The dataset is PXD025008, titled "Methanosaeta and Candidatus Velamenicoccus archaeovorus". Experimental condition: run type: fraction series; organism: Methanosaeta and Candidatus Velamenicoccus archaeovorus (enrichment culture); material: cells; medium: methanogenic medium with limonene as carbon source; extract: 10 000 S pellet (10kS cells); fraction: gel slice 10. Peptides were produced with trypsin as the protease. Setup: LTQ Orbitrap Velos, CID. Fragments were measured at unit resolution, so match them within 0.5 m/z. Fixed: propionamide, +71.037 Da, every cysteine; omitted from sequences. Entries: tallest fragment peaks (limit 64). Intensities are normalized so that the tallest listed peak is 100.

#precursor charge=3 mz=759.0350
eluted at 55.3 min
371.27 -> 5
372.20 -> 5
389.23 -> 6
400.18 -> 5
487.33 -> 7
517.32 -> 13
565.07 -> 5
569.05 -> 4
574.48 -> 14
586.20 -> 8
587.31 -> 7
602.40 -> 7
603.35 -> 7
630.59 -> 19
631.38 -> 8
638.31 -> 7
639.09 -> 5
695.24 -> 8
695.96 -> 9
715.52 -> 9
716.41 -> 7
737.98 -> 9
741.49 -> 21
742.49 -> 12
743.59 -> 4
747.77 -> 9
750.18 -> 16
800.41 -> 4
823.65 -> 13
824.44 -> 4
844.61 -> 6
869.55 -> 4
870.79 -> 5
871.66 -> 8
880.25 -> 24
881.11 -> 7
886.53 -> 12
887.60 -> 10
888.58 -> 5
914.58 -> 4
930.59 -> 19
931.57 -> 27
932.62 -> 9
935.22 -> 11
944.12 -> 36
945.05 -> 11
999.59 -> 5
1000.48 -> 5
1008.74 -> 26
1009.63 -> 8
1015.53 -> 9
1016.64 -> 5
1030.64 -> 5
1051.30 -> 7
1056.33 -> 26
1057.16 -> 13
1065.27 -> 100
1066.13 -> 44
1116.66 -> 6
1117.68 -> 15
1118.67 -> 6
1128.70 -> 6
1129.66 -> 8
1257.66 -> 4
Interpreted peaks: 371.27 is y3-H2O; 372.20 is y3-NH3; 389.23 is y3; 517.32 is y4; 574.48 is b10 2+; 638.31 is y10 2+; 695.24 is b12 2+ or y11 2+; 741.49 is y6-NH3; 742.49 is y6-NH3 isotope; 800.41 is b7; 823.65 is b14 2+; 869.55 is y7-NH3; 880.25 is b15 2+; 886.53 is y7; 944.12 is b16 2+; 999.59 is b17-H2O 2+; 1008.74 is b17 2+; 1015.53 is y8; 1016.64 is y8 isotope; 1065.27 is b18 2+; 1128.70 is y9; 1257.66 is y10-H2O
Candidate sequences:
1. ADHSPEYSIM(ox)IEQQLQEIK (0.99)
Theoretical neutral mass: 2274.0838 Da
Precursor error: -0.3 ppm
Explained intensity: 45%
Backbone bonds with an ion: 10 of 18
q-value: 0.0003
Precursor neutral mass: 2274.083 Da
Order not shown by the fragments: A1-Y7, S8-I9